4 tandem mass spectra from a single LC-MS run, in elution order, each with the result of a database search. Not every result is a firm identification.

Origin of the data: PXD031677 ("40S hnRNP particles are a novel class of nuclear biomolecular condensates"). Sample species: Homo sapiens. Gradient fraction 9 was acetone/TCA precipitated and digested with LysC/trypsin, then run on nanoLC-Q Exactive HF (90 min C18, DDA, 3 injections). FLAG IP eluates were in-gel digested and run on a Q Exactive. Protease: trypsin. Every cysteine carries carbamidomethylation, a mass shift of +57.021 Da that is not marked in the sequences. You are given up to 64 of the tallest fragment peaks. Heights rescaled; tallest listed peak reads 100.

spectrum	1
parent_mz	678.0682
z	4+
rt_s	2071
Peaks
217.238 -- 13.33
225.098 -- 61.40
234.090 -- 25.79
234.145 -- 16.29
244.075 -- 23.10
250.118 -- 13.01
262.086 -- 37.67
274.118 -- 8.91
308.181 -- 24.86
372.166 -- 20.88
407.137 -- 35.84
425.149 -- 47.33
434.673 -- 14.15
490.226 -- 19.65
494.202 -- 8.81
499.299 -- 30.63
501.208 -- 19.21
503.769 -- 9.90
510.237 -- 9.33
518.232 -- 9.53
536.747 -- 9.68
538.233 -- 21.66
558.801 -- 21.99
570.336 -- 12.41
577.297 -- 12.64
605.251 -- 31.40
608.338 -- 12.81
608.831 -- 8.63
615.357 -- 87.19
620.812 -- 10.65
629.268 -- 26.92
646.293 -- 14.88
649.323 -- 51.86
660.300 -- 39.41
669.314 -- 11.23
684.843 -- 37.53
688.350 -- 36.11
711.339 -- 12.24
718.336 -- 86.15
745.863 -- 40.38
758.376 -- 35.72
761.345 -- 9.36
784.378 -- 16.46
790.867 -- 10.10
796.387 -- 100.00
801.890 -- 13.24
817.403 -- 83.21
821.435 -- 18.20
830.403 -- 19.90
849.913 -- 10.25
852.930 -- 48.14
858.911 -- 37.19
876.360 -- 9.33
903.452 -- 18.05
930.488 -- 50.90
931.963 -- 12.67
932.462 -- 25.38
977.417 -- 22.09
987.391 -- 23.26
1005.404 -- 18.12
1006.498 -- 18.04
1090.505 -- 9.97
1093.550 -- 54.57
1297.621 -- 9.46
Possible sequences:
1. IEM[Oxidation]ERGNFGGSFAGSFGGAGGHAPGVAR, probability 0.90
Theoretical neutral mass: 2708.2514 Da | Precursor mass error: -2.8 ppm | Share of listed intensity explained: 18% | Precursor neutral mass: 2708.244 Da | Termini: one end was not made by the enzyme
Peak annotations: 499.30: y5 | 570.34: y6 | 821.44: y9 | 503.77: y12++ | 577.30: y13++ | 620.81: y14++ | 649.32: y15++ | 684.84: y16++ | 758.38: y17++ | 801.89: y18++ | 830.40: y19++ | 858.91: y20++ | 849.91: y20-H2O++

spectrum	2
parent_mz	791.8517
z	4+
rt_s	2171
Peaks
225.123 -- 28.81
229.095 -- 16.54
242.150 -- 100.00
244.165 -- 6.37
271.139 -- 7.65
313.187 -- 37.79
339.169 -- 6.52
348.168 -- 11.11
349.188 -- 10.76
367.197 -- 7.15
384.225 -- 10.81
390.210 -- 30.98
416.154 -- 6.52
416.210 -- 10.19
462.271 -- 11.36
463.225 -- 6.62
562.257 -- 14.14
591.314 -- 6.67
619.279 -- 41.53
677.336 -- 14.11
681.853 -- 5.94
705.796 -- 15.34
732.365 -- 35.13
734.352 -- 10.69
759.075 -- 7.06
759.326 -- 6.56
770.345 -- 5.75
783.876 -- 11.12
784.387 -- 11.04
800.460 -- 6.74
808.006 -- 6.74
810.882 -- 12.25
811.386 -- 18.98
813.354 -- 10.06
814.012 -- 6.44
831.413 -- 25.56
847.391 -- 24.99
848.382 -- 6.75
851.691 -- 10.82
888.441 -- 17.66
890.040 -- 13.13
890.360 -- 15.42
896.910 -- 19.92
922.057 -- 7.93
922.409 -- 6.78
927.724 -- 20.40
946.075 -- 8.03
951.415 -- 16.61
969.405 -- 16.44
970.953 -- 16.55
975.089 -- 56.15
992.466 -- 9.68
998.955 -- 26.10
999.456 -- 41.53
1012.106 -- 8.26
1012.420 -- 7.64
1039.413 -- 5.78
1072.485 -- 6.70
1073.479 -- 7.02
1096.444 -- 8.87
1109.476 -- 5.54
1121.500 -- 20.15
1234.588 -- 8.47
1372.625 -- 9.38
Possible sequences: unknown
Precursor neutral mass: 3163.378 Da

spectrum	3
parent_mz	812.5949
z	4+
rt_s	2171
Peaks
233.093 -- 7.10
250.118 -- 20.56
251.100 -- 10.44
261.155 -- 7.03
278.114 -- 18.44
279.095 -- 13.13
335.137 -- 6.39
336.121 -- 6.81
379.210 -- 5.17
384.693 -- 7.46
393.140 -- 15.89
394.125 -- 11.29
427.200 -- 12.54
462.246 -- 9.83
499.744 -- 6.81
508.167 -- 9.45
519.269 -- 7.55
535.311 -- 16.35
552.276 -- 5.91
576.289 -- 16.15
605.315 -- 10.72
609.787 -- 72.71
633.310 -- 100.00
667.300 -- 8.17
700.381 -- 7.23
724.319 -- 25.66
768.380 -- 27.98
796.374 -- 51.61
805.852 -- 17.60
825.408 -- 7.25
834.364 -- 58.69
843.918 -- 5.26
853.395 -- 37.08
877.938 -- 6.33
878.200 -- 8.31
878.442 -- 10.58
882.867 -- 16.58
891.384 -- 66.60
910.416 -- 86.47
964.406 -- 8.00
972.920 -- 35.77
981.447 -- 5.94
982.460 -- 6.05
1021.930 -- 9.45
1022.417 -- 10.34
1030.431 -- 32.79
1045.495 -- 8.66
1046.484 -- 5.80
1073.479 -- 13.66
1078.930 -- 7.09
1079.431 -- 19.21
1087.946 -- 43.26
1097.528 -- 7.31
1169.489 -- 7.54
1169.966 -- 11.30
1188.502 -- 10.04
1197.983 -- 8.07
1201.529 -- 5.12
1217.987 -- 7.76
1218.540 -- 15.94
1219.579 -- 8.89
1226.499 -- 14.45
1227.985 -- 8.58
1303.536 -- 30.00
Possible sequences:
1. R[Methyl]GAYGGGYGGYDDYNGYNDGYGFGSDRFGR, probability 0.85
Theoretical neutral mass: 3246.3452 Da | Precursor mass error: +1.6 ppm | Share of listed intensity explained: 85% | Precursor neutral mass: 3246.350 Da
Peak annotations: 379.21: y3 | 535.31: y4 | 499.74: y9++ | 609.79: y11++ | 667.30: y12++ | 724.32: y13++ | 805.85: y14++ | 834.36: y15++ | 891.38: y16++ | 972.92: y17++ | 1030.43: y18++ | 1087.95: y19++ | 1197.98: y21++ | 1226.50: y22++ | 462.25: b4 | 519.27: b5 | 576.29: b6 | 633.31: b7 | 796.37: b8 | 853.40: b9 | 427.20: b9++ | 910.42: b10 | 1073.48: b11 | 1188.50: b12 | 1303.54: b13 | 981.45: y9-NH3 | 1201.53: y11-NH3 | 882.87: y16-NH3++ | 964.41: y17-NH3++ | 1078.93: y19-H2O++ | 1079.43: y19-NH3++ | 1217.99: y22-NH3++ | 605.32: a7 | 768.38: a8 | 250.12: int YN-CO | 278.11: int YN | 279.10: int YD | 335.14: int YNG | 336.12: int GYD | 393.14: int DYN | 394.13: int YDD | 508.17: int DDYN

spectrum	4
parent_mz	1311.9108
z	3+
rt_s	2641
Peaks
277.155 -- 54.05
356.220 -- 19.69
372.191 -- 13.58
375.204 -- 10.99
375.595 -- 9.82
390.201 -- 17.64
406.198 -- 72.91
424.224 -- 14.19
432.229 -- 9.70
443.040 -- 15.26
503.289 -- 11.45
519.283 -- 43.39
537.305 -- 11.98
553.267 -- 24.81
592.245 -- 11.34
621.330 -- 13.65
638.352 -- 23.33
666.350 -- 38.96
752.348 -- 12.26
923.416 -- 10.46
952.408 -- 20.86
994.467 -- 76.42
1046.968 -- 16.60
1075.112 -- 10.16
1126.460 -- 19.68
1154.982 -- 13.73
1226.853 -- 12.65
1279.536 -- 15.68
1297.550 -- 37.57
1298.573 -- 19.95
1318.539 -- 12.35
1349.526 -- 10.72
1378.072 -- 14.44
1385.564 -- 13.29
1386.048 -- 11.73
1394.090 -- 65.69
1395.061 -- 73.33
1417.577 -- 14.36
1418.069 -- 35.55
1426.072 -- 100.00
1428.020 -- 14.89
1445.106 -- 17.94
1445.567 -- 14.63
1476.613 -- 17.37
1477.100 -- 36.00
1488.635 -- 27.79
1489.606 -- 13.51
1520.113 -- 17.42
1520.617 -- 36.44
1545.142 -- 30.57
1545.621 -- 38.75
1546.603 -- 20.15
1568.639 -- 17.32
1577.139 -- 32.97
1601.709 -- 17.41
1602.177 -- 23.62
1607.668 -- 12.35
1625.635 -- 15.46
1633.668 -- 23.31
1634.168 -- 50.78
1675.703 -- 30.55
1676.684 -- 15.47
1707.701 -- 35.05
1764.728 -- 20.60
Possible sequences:
1. YIELFLNSTPGGGSGM[Oxidation]GGSGMGGYGRDGMDNQGGYGSVGR with an M+2 precursor, probability 0.45
2. YIELFLNSTPGGGSGMGGSGM[Oxidation]GGYGRDGMDNQGGYGSVGR with an M+2 precursor, probability 0.30
3. YIELFLNSTP[Oxidation]GGGSGMGGSGMGGYGRDGMDNQGGYGSVGR with an M+2 precursor, probability 0.10
The fragments leave the site open.
Precursor neutral mass: 3932.711 Da (M+2 peak)
Peak annotations (top candidate): 994.47: y10 | 1297.55: y13 | 923.42: y18++ | 1426.07: y31++ | 1476.61: y32++ | 1520.11: y33++ | 1577.14: y34++ | 1633.67: y35++ | 277.16: b2 | 406.20: b3 | 519.28: b4 | 666.35: b5 | 1279.54: y13-H2O | 1607.67: y16-H2O | 1394.09: y31-CH4SO++ | 1417.58: y31-NH3++ | 1545.14: y34-CH4SO++ | 1568.64: y34-NH3++ | 638.35: a5 | 356.22: int IEL | 372.19: int ELF-H2O | 375.20: int FLN | 390.20: int ELF | 503.29: int IELF | 1418.07: y31-NH3++ M+1 | 1520.62: y33++ M+1 | 1634.17: y35++ M+1